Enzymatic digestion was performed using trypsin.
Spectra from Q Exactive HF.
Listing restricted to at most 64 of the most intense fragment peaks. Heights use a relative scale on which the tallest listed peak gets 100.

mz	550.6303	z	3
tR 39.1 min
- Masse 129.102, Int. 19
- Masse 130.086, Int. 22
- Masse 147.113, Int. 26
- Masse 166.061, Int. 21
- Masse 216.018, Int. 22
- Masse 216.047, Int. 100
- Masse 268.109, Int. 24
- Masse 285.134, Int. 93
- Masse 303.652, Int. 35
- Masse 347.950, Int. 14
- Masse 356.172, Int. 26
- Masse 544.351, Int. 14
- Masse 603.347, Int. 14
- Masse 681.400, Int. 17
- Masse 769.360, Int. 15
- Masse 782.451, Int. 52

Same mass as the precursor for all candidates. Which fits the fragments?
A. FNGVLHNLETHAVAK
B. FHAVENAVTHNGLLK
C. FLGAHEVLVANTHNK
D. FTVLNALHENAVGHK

B.

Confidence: firm
Assigned peaks: 147.113 (y1) | 544.351 (y5) | 681.400 (y6) | 782.451 (y7) | 285.134 (b2) | 356.172 (b3) | 769.360 (b7) | 129.102 (y1-H2O) | 130.086 (y1-NH3)